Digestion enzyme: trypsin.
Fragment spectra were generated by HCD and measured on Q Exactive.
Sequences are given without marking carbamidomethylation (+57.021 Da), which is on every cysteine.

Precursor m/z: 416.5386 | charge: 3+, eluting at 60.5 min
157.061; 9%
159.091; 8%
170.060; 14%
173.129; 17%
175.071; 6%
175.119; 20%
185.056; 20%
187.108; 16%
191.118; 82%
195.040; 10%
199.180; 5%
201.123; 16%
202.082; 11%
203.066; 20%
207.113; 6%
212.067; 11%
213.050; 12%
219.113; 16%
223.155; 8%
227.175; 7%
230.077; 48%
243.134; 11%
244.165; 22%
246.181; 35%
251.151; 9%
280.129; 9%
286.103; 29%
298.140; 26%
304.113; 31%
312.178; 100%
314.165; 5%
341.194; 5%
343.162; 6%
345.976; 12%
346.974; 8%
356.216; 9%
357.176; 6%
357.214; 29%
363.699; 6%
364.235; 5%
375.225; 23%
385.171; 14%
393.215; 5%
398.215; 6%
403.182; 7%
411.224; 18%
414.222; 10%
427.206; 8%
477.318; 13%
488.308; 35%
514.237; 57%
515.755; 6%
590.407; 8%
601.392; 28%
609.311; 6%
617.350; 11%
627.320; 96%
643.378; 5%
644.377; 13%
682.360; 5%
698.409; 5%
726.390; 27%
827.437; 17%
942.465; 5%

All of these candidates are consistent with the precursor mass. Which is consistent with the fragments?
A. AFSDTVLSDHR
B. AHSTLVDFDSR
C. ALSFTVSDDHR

A fits best. b and y ions matched: 12 for A, 1 for B and 3 for C.

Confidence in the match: 99%
Fragment assignments: y2 at 312.178, y5 at 627.320, a2 at 191.118, y4 at 514.237, internal-SDT at 304.113, internal-SDT-H2O at 286.103, y6 at 726.390, y1 at 175.119, y7 at 827.437, b2 at 219.113, y7^2 at 414.222, y3 at 427.206, internal-SDTV at 403.182, y5-H2O at 609.311, y6^2 at 363.699, y5^2 at 314.165, y8 at 942.465
Likely interfering peptide: DNLLEVK (2+), giving b2 at 230.077, y2 at 246.181, b3 at 343.162, y3 at 375.225, y4 at 488.308, y5 at 601.392